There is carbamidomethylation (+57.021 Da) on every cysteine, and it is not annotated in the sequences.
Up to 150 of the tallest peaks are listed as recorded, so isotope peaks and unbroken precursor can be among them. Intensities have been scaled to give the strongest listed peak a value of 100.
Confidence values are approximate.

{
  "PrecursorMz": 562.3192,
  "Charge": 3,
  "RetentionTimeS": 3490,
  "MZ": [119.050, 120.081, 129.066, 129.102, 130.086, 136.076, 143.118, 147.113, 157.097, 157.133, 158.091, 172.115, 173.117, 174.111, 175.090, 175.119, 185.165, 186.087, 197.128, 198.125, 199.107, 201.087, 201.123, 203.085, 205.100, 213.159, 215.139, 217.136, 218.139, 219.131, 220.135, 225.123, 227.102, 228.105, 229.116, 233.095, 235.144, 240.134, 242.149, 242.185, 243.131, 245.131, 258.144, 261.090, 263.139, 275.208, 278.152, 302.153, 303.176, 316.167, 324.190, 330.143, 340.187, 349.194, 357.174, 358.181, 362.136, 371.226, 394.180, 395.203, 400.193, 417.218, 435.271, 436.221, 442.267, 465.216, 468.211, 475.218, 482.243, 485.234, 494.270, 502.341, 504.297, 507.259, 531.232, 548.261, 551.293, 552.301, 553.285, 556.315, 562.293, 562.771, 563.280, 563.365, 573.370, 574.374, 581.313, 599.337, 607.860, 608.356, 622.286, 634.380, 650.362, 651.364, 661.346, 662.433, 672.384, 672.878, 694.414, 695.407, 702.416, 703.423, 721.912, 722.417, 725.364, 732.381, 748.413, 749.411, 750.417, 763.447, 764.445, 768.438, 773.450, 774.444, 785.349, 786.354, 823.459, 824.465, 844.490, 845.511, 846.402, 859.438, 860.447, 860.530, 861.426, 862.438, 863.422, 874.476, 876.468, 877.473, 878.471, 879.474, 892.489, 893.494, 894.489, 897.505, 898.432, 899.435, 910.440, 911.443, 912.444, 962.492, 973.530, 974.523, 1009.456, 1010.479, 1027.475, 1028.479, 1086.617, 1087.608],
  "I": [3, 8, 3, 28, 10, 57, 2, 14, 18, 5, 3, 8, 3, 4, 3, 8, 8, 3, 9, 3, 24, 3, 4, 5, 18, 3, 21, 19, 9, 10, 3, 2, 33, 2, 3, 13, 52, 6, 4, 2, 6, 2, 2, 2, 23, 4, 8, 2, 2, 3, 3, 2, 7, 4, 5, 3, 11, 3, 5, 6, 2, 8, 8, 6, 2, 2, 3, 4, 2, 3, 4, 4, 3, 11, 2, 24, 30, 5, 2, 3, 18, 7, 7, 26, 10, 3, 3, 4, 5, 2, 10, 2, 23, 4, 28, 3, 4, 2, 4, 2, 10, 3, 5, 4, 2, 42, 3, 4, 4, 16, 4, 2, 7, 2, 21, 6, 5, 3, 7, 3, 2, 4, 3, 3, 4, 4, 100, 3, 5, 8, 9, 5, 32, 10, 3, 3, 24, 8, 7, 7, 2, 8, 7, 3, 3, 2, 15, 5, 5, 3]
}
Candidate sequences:
1. ELVEKLEAAEANLKK, probability 90%
Formula: C74H129N19O25 | Theoretical neutral mass: 1683.9407 Da | Intensity explained: 14% | Bond coverage: 12 of 14 | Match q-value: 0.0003 | Source protein: Large ribosomal subunit protein uL29 (rpmC, D8E053) | Protein positions: 13-27 | Observed mass: 1683.936 Da
Identified fragments: 129.102 y1-H2O; 130.086 y1-NH3; 147.113 y1; 215.139 a2; 225.123 b2-H2O; 243.131 b2; 275.208 y2; 324.190 b3-H2O; 502.341 y4; 556.315 prec-H2O(3+); 573.370 y5; 574.374 y5 iso1; 599.337 b5; 607.860 y11(2+); 608.356 y11(2+) iso1; 672.384 y12(2+); 694.414 b6-H2O; 695.407 b6-NH3; 702.416 y6; 703.423 y6 iso1; 721.912 y13(2+); 722.417 y13(2+) iso1; 773.450 y7; 823.459 b7-H2O; 824.465 b7-H2O iso1; 844.490 y8; 973.530 y9; 1086.617 y10
Probably mixed in: TMELVGVGYR, 2+, precursor 562.79. Ions: 175.119 y1; 233.095 b2; 362.136 b3; 395.203 y3; 475.218 b4; 494.270 y4; 551.293 y5; 650.362 y6; 763.447 y7; 892.489 y8

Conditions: The sample comes from Segatella baroniae B14. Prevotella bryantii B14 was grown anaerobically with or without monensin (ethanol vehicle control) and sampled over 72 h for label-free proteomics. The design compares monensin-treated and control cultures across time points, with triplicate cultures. Recorded for this sample: strain: B14; material: cells; medium: M2-B. Enzyme used for proteolysis: trypsin. Instrument = Q Exactive HF; fragmentation = HCD.